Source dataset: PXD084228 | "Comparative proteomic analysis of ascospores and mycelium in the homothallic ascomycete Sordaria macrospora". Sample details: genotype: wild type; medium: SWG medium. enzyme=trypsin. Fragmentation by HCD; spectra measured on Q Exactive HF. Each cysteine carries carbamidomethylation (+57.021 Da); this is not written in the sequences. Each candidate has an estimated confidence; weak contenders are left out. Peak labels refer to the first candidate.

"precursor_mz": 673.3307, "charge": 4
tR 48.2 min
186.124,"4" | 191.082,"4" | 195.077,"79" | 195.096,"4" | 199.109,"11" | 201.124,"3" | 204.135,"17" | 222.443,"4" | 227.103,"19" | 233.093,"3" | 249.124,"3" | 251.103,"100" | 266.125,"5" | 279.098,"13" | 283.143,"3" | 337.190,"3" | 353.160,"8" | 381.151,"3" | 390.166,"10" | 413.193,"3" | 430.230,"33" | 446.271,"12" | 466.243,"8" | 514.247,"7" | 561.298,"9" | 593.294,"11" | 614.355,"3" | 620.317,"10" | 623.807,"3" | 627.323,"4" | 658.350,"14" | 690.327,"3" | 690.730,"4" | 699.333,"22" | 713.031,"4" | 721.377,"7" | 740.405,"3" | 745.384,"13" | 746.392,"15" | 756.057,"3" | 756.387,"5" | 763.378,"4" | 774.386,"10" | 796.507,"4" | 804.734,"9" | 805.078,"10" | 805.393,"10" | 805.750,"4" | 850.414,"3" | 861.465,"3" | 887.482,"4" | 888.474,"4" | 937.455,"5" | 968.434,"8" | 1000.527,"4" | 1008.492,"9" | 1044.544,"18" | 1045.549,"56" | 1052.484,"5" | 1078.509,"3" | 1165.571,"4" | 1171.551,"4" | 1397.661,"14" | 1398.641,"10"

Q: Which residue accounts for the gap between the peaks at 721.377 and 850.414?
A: Observed difference: 129.037. Matching residue: glutamate (E). Residue mass: 129.043.

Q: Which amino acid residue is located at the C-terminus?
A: Lysine, K.

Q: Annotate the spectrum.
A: 186.124 y(2)-H2O | 204.135 y(2) | 251.103 a(2) | 266.125 int. GAH | 279.098 b(2) | 390.166 int. PEY | 413.193 int. FGAH | 430.230 y(4) | 593.294 y(5) | 690.327 y(12)-H2O²⁺ | 699.333 y(12)²⁺ | 713.031 y(18)³⁺ | 721.377 y(6) | 763.378 y(13)²⁺ | 804.734 y(21)³⁺ | 850.414 y(7) | 937.455 y(8) | 1000.527 y(17)²⁺ | 1008.492 y(9) | 1052.484 b(9) | 1165.571 b(10) | 1171.551 y(10) | 1397.661 y(12)

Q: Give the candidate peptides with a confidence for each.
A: DYFGAHTFLIKPEYASEKYPEGK 99%

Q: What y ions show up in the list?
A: y2, y4, y5, y6, y7, y8, y9, y10, y12, y13, y17, y18 and y21.

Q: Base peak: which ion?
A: Peak at m/z 251.103, assigned a(2): the first 2 residues (DY), charge 1+, minus CO.

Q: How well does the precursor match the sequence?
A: Error -4.7 ppm vs. calculated m/z 673.3339.

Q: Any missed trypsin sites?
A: Number missed: 1, directly after K18.